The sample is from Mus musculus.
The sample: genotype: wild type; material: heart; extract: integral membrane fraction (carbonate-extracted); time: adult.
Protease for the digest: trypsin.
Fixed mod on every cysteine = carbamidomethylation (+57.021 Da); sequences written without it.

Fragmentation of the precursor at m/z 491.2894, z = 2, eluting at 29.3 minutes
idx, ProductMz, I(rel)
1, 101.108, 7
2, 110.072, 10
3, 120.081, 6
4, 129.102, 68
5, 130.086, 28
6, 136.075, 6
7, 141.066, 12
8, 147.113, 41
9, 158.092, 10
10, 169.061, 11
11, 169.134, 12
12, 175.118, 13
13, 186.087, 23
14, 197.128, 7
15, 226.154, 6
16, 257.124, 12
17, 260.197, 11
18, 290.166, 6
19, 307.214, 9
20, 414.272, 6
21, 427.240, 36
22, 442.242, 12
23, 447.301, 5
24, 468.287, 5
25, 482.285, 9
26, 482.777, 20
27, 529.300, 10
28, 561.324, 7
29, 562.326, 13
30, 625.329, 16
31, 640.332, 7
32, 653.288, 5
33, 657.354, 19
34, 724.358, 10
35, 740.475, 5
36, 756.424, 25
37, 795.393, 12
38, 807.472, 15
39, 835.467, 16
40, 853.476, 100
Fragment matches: 147.113 y1 | 260.197 y2 | 414.272 y4 | 529.300 y5 | 657.354 y6 | 756.424 y7 | 853.476 y8 | 427.240 y8++ | 226.154 b2 | 625.329 b6 | 835.467 b8 | 129.102 y1-H2O | 130.086 y1-NH3 | 640.332 y6-NH3 | 307.214 b3-H2O | 101.108 a1 | 807.472 a8 | 482.285 precursor-H2O++ | 482.777 precursor-NH3++ | 169.134 int. PV-CO | 197.128 int. PV
Match: KPVQS[Formyl]GPLK (highly likely, 90%)
Modified residues: formylation on S5
Monoisotopic mass: 980.5655 Da
Error: -1.3 ppm
Matched intensity: 72%
Organism: Mus musculus
Order not shown by the fragments: none